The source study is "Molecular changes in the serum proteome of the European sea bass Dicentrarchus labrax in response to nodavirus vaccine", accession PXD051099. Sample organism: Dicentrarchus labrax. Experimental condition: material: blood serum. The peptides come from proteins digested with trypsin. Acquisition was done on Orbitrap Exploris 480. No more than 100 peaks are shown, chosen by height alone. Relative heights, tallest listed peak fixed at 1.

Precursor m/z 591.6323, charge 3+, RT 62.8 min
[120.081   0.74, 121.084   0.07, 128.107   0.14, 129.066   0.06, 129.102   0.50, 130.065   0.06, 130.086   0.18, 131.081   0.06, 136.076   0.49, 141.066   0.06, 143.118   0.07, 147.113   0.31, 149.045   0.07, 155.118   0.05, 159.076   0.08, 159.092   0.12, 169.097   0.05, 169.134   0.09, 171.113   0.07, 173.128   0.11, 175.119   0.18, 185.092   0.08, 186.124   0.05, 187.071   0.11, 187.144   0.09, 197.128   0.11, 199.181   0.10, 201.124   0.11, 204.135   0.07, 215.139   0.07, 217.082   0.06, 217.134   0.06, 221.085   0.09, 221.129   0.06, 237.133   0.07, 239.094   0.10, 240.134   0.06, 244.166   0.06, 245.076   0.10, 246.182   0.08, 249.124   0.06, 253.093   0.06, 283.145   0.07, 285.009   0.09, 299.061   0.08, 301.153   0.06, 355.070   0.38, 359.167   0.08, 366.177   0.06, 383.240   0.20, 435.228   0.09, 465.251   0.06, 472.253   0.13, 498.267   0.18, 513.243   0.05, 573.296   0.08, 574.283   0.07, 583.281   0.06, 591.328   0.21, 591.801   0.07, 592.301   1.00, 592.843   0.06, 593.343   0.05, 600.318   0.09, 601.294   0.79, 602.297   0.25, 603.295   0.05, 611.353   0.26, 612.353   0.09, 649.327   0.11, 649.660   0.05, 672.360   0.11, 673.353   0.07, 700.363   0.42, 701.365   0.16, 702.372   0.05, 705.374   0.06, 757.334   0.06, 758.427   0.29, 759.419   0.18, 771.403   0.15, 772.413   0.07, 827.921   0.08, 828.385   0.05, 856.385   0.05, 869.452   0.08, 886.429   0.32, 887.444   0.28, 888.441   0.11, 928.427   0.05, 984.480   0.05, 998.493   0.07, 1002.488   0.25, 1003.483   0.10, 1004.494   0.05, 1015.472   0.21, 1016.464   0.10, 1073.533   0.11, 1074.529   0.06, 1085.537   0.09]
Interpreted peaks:
147.113: y1 +K
246.182: y2 +V
383.240: y3 +H
498.267: y4 +D
611.353: y5 +L
758.427: y6 +F
1002.488: y8 +DE
1073.533: y9 +A
359.167: b3 +SRD
472.253: b4 +L
601.294: b5 +Q[Deamidated]
301.153: b5++
700.363: b6 +V
771.403: b7 +A
886.429: b8 +D
1015.472: b9 +E
129.102: y1-H2O
130.086: y1-NH3
869.452: y7-H2O
435.228: y7-H2O++
984.480: y8-H2O
583.281: b5-H2O
573.296: a5
143.118: int(VA-CO)
159.076: int(AD-CO)
171.113: int(VA)
187.071: int(AD)
217.082: int(DE-CO)
237.133: int(HV)
245.076: int(DE)
253.093: int(DH)
366.177: int(LDH)
120.081: immonium F
121.084: immonium F isotope
602.297: b5 isotope
603.295: b5 2nd isotope
612.353: y5 isotope
701.365: b6 isotope
702.372: b6 2nd isotope
772.413: b7 isotope
1003.483: y8 isotope
1004.494: y8 2nd isotope
1074.529: y9 isotope
Matches:
* SRDLQ[Deamidated]VADEFLDHVK (confident)
Theoretical neutral mass: 1771.8741 Da
Bonds covered: 12 of 14
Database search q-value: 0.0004
Protein match: Complement component C9 (A0A8C4F532)
Residues: 362-376
Species: Dicentrarchus labrax